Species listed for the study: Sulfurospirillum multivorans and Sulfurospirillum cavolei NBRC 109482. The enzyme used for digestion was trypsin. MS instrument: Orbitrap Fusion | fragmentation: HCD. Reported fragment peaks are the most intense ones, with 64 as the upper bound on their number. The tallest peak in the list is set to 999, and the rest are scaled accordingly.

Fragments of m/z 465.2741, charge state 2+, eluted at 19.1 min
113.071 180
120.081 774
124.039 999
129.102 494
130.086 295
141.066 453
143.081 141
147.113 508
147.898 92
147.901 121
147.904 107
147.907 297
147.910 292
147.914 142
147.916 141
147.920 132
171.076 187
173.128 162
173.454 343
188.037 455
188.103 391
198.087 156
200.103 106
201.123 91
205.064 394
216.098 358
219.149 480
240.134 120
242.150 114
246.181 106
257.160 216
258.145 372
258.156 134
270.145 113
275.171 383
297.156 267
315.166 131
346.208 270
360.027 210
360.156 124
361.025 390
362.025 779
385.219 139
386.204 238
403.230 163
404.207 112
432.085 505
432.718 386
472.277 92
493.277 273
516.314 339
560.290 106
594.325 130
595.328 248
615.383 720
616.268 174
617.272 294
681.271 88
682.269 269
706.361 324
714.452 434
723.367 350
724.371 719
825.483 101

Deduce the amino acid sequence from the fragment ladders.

The 2+ precursor ion, m/z 465.2741, has neutral mass 928.534 Da.

y-ion ladder, read starting at the C-terminus, from H2O plus a proton (19.018):
y1 147.113: +128.095 = K
y2 275.171: +128.058 = Q
y3 403.230: +128.059 = Q
y4 516.314: +113.084 = L/I
y5 615.383: +99.069 = V
y6 714.452: +99.069 = V
Spacing between the final y ion and MH+: 215.09 = possibly N + T, or Q + S (order not shown)

b fragments, read from the N-terminus, starting with one proton (1.007):
b2 216.098: +215.091 = possibly N + T, or Q + S (order not shown)
b3 315.166: +99.068 = V

Together the steps give (215.091 Da)VVLQQK, with each open stretch written as its mass. I and L are not distinguished.

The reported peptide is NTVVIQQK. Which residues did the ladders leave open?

215.091 Da is NT, whose residues add up to 215.091.
Calculated mass 928.534 Da; observed 928.534 Da.

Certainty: very high, 99%
Explained peaks: 129.102 y1-H2O, 130.086 y1-NH3, 147.113 y1, 188.103 a2, 198.087 b2-H2O, 216.098 b2, 257.160 y2-H2O, 258.145 y2-NH3, 275.171 y2, 297.156 b3-H2O, 315.166 b3, 385.219 y3-H2O, 386.204 y3-NH3, 403.230 y3, 516.314 y4, 615.383 y5, 714.452 y6
Likely co-fragmented peptide: GM[Oxidation]ETFAQK (2+), giving 205.064 b2, 346.208 y3, 493.277 y4, 594.325 y5, 723.367 y6